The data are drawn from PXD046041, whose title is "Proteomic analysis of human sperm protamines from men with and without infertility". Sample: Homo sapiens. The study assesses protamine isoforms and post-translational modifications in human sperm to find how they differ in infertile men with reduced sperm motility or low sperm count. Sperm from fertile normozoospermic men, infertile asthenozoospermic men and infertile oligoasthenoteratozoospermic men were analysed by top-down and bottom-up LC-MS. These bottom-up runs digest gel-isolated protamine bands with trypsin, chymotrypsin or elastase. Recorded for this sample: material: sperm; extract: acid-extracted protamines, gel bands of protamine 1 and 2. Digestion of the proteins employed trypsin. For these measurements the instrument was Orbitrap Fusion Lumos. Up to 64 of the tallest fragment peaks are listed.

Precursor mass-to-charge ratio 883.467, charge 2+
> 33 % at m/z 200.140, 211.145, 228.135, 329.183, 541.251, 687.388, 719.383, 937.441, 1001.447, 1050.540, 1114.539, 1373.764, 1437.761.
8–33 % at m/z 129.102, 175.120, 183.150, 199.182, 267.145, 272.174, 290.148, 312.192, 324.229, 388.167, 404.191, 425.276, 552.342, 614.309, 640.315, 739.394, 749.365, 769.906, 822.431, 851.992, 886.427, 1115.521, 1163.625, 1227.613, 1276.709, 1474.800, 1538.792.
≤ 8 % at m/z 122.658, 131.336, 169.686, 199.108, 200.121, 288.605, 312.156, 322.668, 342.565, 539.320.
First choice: NITPLLLDM(ox)VVHNDR, 0.99
Bond coverage: 12 of 14
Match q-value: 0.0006
Neutral mass: 1764.919 Da
Residues the ladder does not order: N1-I2, P4-L5
Labelled peaks: {"y(1)": 175.120, "int PL-CO": 183.150, "int TP": 199.108, "a(2)": 200.140, "int PL": 211.145, "b(2)": 228.135, "y(2)": 290.148, "b(3)-NH3": 312.156, "int ITP": 312.192, "int PLL": 324.229, "b(3)": 329.183, "y(3)": 404.191, "int ITPL": 425.276, "b(5)": 539.320, "y(4)": 541.251, "int PLLLD": 552.342, "y(10)++": 614.309, "y(5)": 640.315, "y(12)++": 719.383, "y(6)": 739.394, "y(13)++": 769.906, "y(7)": 886.427, "y(8)": 1001.447, "y(9)-CH4SO": 1050.540, "y(9)": 1114.539, "y(10)-CH4SO": 1163.625, "y(10)": 1227.613, "y(11)-CH4SO": 1276.709, "y(12)-CH4SO": 1373.764, "y(12)": 1437.761, "y(13)-CH4SO": 1474.800, "y(13)": 1538.792}